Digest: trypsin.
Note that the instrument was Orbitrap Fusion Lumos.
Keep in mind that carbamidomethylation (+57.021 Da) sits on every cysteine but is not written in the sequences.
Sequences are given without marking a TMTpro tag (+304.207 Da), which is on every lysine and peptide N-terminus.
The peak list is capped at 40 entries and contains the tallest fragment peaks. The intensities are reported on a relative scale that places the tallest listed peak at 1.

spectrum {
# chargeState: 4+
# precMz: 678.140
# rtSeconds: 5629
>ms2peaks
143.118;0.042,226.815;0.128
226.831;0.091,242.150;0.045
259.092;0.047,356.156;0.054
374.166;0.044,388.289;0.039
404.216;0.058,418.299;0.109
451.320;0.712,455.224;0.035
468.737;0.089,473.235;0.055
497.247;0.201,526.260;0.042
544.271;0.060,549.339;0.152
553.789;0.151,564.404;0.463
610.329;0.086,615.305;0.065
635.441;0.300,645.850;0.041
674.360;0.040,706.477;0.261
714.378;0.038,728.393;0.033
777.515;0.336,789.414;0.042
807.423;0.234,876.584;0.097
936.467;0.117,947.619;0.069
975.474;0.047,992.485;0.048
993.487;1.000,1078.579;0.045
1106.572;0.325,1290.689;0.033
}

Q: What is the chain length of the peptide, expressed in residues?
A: Residue count: 22.

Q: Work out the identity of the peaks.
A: {"internal-LAG": 242.150, "internal-EE": 259.092, "b1": 418.299, "y1": 451.320, "b2": 549.339, "y2": 564.404, "y3": 635.441, "y4": 706.477, "y5": 777.515, "b4-H2O": 789.414, "b4": 807.423, "y6": 876.584, "b5": 936.467, "y7": 947.619, "b6-H2O": 975.474, "b6": 993.487, "a7": 1078.579, "b7": 1106.572, "b9": 1290.689}

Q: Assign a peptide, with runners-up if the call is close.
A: LMEEEGILAGISSGAAVAAALK - near certain

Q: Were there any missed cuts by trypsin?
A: Zero missed sites.

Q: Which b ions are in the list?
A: b1, b2, b4, b5, b6, b7 and b9.

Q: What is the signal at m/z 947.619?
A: The ion y7 accounts for m/z 947.619: the last 7 residues (AVAAALK), charge 1+.